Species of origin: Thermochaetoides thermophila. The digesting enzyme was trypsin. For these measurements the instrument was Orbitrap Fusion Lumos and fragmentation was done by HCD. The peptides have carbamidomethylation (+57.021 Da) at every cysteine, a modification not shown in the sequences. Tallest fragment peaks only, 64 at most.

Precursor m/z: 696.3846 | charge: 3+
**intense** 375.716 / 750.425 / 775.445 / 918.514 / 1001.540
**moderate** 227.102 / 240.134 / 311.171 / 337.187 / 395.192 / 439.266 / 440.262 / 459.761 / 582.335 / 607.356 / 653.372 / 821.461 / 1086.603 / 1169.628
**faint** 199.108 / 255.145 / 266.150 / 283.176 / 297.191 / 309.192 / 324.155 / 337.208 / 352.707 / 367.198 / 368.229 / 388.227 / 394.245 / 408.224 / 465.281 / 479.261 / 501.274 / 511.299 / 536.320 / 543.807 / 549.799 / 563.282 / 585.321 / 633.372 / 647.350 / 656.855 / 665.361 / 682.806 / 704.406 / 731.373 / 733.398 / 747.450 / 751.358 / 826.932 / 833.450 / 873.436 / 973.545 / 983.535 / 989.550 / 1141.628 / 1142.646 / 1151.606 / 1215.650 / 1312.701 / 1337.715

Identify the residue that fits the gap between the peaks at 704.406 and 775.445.
Gap: 71.039 | Match: alanine (A) | Residue mass: 71.037

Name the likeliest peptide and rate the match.
KPAAAPAPAPEPAPAPAAAPAPR [99%]

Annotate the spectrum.
y4: 440.262
y5: 511.299
y6: 582.335
y7: 653.372
y8: 750.425
y8++: 375.716
y9: 821.461
y10: 918.514
y10++: 459.761
y11: 989.550
y12: 1086.603
y12++: 543.807
y13: 1215.650
y14: 1312.701
y14++: 656.855
b3: 297.191
b4: 368.229
b5: 439.266
b6: 536.320
b7: 607.356
b8: 704.406
b8++: 352.707
b9: 775.445
b9++: 388.227
b11: 1001.540
b11++: 501.274
b12++: 549.799
b13: 1169.628
b13++: 585.321
b15: 1337.715
y2-NH3: 255.145
y8-NH3: 733.398
b11-H2O: 983.535
a9: 747.450
a11: 973.545
a13: 1141.628
int(PE-CO): 199.108
int(PE): 227.102
int(PAA): 240.134
int(PAP): 266.150
int(PAAA): 311.171
int(PEP): 324.155
int(APAP): 337.187
int(PAPE): 395.192
int(PAAAP): 408.224
int(PAAAPA): 479.261
int(PAPAPE): 563.282

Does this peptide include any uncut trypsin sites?
There are none.

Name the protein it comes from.
TOG domain-containing protein (CTHT_0020330, G0S3A7, Chaetomium thermophilum), residues 537 to 559.

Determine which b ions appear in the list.
b3, b4, b5, b6, b7, b8, b9, b11, b12, b13 and b15.